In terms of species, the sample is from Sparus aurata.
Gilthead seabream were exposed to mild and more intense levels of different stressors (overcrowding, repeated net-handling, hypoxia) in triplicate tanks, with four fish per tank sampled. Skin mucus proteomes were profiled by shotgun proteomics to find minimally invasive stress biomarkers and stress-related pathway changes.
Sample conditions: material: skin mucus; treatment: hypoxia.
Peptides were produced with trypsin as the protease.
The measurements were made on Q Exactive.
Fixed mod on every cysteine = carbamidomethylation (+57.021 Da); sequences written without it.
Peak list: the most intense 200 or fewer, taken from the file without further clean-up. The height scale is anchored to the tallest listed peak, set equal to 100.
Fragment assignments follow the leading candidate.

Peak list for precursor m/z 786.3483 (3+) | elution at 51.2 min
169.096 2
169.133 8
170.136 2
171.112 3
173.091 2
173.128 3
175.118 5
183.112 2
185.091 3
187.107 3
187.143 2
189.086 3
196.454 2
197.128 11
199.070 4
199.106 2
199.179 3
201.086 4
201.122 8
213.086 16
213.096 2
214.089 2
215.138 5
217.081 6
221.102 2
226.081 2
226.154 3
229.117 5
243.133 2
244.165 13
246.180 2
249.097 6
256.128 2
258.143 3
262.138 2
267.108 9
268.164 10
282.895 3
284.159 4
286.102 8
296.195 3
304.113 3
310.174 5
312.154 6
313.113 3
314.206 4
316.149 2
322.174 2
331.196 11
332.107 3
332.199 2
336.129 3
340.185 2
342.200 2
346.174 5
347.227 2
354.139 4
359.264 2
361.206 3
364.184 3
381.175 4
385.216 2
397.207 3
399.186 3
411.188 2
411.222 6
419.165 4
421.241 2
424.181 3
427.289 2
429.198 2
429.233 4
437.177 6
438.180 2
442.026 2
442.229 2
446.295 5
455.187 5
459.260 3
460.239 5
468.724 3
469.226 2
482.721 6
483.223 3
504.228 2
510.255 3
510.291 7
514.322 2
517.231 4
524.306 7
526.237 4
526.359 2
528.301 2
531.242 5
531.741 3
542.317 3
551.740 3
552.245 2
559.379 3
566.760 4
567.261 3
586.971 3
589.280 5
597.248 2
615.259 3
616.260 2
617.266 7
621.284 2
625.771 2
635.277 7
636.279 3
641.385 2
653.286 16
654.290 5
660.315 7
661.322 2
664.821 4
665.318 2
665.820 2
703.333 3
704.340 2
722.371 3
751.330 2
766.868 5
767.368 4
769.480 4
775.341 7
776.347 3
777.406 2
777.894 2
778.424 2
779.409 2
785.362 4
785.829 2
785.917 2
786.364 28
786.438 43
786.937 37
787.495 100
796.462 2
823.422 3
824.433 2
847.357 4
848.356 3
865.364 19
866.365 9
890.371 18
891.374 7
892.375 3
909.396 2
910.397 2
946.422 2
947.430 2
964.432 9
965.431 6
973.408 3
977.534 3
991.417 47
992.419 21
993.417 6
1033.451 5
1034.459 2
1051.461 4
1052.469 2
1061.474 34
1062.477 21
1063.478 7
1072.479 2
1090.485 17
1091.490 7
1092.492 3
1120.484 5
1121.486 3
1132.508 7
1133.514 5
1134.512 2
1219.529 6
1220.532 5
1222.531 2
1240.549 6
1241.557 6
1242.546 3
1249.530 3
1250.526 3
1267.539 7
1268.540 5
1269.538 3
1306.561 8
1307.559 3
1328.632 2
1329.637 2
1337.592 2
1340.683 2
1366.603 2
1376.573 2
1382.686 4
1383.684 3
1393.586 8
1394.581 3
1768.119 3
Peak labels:
y2	244.17
y3	331.20
y4	460.24
y5	589.28
y6	660.32
y7	775.34
y8	890.37
y9	991.42
y10	1090.49
y11	1219.53
y12	1306.56
y13	1393.59
b2	267.11
b3	354.14
b4	455.19
b6	653.29
b8	865.36
b9	964.43
b9²⁺	482.72
b10	1051.46
b10²⁺	526.24
b12	1267.54
b13	1366.60
y2-H2O	226.15
y4-H2O	442.23
y9-H2O	973.41
y10-H2O	1072.48
y13-NH3	1376.57
b2-H2O	249.10
b3-H2O	336.13
b4-H2O	437.18
b6-H2O	635.28
b8-H2O	847.36
b8-H2O²⁺	424.18
b9-H2O	946.42
b10-H2O	1033.45
b10-H2O²⁺	517.23
b11-H2O	1120.48
b12-H2O	1249.53
internal VS-H2O	169.10
internal TP-CO	171.11
internal AE-CO	173.09
internal VT-CO	173.13
internal VT-H2O	183.11
internal SP	185.09
internal VS	187.11
internal ST	189.09
internal SE-H2O	199.07
internal TP	199.11
internal AE	201.09
internal VT	201.12
internal PD	213.09
internal SE	217.08
internal EV	229.12
internal SSE-H2O	286.10
internal SSE	304.11
internal PDV	312.15
internal SEV	316.15
internal TDD	332.11
internal TPTP	397.21
internal PDVS	399.19
internal PTPD	411.19
internal PTPDV	510.26
internal PDVSSE	615.26
internal PD+i	214.09
y3+i	332.20
b4-H2O+i	438.18
b9²⁺+i	483.22
internal PDVSSE+i	616.26
b6-H2O+i	636.28
b6+i	654.29
y6+i	661.32
y7+i	776.35
b8-H2O+i	848.36
b8+i	866.37
y8+i	891.37
y8+2i	892.38
b9-H2O+i	947.43
b9+i	965.43
y9+i	992.42
y9+2i	993.42
b10-H2O+i	1034.46
b10+i	1052.47
y10+i	1091.49
y10+2i	1092.49
b11-H2O+i	1121.49
y11+i	1220.53
b12-H2O+i	1250.53
b12+i	1268.54
b12+2i	1269.54
y12+i	1307.56
y13+i	1394.58
Match: EHSTPTPDVSSEVTDDAEESPK (prob. 99%)
Mods: none; Monoisotopic mass: 2356.0190 Da; Precursor mass error: +1.7 ppm; Bond coverage: 17 of 21; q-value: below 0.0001; From protein: Epidermal growth factor receptor pathway substrate 15 (EPS15, A0A671VFY9); Position in protein: 686-707; Residues whose order the peaks leave open: E1-H2, P5-T6, P7-D8, P21-K22